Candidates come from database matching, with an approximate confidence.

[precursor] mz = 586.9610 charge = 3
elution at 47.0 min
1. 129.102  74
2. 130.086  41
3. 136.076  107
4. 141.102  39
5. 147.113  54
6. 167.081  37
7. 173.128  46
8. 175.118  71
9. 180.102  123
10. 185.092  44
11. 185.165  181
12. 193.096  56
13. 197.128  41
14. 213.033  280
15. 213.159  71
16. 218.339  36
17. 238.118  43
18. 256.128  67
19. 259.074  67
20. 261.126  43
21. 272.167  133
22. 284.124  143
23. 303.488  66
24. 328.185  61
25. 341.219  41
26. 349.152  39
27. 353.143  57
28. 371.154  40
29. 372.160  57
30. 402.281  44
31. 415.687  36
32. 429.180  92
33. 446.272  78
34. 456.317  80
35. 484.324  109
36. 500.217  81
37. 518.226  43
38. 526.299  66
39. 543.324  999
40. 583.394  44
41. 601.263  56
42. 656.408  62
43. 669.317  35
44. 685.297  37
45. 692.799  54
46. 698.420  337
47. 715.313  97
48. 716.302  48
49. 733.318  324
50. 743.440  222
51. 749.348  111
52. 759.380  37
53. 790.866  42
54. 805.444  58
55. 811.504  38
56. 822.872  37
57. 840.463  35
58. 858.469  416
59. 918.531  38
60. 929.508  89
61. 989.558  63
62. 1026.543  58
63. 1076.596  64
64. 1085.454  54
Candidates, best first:
1. Q(deam)M(ox)LGATNPADSLPGTIR - 90%
Modifications: deamidation on Q1 and oxidation on M2
Mass error: -0.4 ppm
Share of listed intensity explained: 56%
Cleavages seen: 9 of 16
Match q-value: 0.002
Protein: Nucleoside diphosphate kinase (awd, P08879)
Protein positions: 90-106
Species: Drosophila melanogaster
Neutral mass: 1757.861 Da
Residues the ladder does not order: Q1-A5, T6-N7, G14-I16
Assignments:
1. 129.102  74 [?]
2. 130.086  41 [?]
3. 136.076  107 [?]
4. 141.102  39 [?]
5. 147.113  54 [?]
6. 167.081  37 [?]
7. 173.128  46 [?]
8. 175.118  71 [y1]
9. 180.102  123 [?]
10. 185.092  44 [?]
11. 185.165  181 [?]
12. 193.096  56 [?]
13. 197.128  41 [?]
14. 213.033  280 [?]
15. 213.159  71 [?]
16. 218.339  36 [?]
17. 238.118  43 [int(PGT-H2O)]
18. 256.128  67 [int(PGT)]
19. 259.074  67 [b2-H2O]
20. 261.126  43 [int(M(ox)L)]
21. 272.167  133 [y5++]
22. 284.124  143 [int(PAD)]
23. 303.488  66 [?]
24. 328.185  61 [?]
25. 341.219  41 [?]
26. 349.152  39 [?]
27. 353.143  57 [?]
28. 371.154  40 [int(PADS)]
29. 372.160  57 [b3-H2O]
30. 402.281  44 [?]
31. 415.687  36 [?]
32. 429.180  92 [b4-H2O]
33. 446.272  78 [y4]
34. 456.317  80 [?]
35. 484.324  109 [?]
36. 500.217  81 [b5-H2O]
37. 518.226  43 [b5]
38. 526.299  66 [y5-NH3]
39. 543.324  999 [y5]
40. 583.394  44 [?]
41. 601.263  56 [b6-H2O]
42. 656.408  62 [y6]
43. 669.317  35 [b7-CH4SO]
44. 685.297  37 [?]
45. 692.799  54 [?]
46. 698.420  337 [?]
47. 715.313  97 [b7-H2O]
48. 716.302  48 [?]
49. 733.318  324 [b7]
50. 743.440  222 [y7]
51. 749.348  111 [?]
52. 759.380  37 [?]
53. 790.866  42 [?]
54. 805.444  58 [?]
55. 811.504  38 [?]
56. 822.872  37 [?]
57. 840.463  35 [y8-H2O]
58. 858.469  416 [y8]
59. 918.531  38 [?]
60. 929.508  89 [y9]
61. 989.558  63 [?]
62. 1026.543  58 [y10]
63. 1076.596  64 [?]
64. 1085.454  54 [b11-H2O]

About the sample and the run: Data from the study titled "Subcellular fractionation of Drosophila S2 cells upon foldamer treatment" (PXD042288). Taxonomy: Drosophila melanogaster. The digest was prepared with trypsin. MS2 spectra: HCD, acquired on Q Exactive HF.